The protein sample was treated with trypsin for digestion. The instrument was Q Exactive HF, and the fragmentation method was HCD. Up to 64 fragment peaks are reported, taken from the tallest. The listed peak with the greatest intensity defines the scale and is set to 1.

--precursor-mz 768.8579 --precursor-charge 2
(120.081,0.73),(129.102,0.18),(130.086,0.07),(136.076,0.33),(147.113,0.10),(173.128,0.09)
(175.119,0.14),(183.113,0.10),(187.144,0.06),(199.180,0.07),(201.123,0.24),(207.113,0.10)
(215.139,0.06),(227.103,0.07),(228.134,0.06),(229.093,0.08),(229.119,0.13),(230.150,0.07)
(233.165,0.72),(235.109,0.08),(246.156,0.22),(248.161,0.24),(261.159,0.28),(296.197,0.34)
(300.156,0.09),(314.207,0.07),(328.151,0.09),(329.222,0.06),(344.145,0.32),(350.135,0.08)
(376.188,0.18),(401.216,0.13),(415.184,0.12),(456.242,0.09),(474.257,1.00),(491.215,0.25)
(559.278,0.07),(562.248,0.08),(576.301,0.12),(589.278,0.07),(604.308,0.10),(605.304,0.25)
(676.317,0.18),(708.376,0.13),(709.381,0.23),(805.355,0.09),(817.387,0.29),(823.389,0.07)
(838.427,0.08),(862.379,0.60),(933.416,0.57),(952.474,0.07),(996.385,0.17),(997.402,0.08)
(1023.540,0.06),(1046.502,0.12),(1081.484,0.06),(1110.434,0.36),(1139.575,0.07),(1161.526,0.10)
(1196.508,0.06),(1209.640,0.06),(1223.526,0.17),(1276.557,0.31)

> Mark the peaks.
147.113 (y1); 248.161 (y2); 474.257 (y4); 589.278 (y5); 676.317 (y6); 805.355 (y7); 862.379 (y8); 933.416 (y9); 1046.502 (y10); 1161.526 (y11); 1276.557 (y12); 261.159 (b2); 376.188 (b3); 491.215 (b4); 129.102 (y1-H2O); 130.086 (y1-NH3); 230.150 (y2-H2O); 456.242 (y4-H2O); 233.165 (a2); 201.123 (LD-CO internal); 227.103 (PE internal); 229.119 (LD internal); 300.156 (DLA internal); 328.151 (PET internal); 344.145 (LDD internal); 415.184 (DDLA internal); 120.081 (imm. F)

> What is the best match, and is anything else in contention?
FLDDLAGESDPETK
Match confidence: almost certain, 99%

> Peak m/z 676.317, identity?
m/z 676.317 is labelled y6, which refers to the last 6 residues (SDPETK), charge 1+.

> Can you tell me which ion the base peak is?
The signal at m/z 474.257 corresponds to y4, namely the last 4 residues (PETK), charge 1+.

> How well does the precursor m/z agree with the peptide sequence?
Against the calculated m/z of 768.8568, the error is +1.4 ppm.

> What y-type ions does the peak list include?
y1, y2, y4, y5, y6, y7, y8, y9, y10, y11 and y12.